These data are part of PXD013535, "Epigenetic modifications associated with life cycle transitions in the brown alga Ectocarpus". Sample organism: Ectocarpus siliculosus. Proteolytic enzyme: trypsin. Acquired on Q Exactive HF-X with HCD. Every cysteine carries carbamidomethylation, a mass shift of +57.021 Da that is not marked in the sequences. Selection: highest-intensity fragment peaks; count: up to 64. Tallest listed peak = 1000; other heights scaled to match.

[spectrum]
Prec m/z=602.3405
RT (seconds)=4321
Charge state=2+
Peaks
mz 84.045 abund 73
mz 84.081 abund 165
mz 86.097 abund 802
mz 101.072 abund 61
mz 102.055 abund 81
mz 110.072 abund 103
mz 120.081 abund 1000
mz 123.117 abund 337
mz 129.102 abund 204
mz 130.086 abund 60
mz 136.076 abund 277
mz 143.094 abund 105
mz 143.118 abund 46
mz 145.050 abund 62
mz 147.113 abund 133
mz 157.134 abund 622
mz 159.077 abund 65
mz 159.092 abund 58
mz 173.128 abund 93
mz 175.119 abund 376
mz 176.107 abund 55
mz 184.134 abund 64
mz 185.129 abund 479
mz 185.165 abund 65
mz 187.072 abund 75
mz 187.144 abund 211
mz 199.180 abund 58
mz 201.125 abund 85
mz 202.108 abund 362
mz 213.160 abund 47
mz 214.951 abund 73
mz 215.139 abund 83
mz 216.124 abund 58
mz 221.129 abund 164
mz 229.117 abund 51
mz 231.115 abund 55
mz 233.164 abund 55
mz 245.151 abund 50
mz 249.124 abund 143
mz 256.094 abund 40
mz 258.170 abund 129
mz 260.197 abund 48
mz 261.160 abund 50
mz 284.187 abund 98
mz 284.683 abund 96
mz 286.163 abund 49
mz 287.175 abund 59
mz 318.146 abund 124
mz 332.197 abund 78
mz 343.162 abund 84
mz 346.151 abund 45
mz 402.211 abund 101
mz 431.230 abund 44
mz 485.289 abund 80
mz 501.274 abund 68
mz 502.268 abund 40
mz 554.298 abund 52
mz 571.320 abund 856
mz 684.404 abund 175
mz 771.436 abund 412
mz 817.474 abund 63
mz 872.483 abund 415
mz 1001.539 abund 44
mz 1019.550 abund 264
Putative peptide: ALFTSLPLADR
Estimated confidence: confident, 99%
Modifications: none | Formula: C55H90N14O16 | Calculated monoisotopic mass: 1202.6659 Da | Share of listed intensity explained: 62% | Bonds covered: 6 of 10 | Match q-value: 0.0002 | Source protein: Amine oxidase domain-containing protein (Esi_0210_0018, D8LIB3) | Residues: 139-149 | Species: Ectocarpus siliculosus | Observed mass: 1202.666 Da | Residues the ladder does not order: A1-L2, P7-D10
Ion assignments:
86.097 → imm L/I
120.081 → imm F
157.134 → a2
159.077 → int AD-CO
173.128 → int SL-CO
175.119 → y1
185.129 → b2
187.072 → int AD
201.125 → int SL
221.129 → int FT-CO
231.115 → int FT-H2O
233.164 → int LF-CO
249.124 → int FT
261.160 → int LF
286.163 → y5²⁺
332.197 → b3
501.274 → y9-H2O²⁺
502.268 → b5-H2O
554.298 → y5-NH3
571.320 → y5
684.404 → y6
771.436 → y7
872.483 → y8
1001.539 → y9-H2O
1019.550 → y9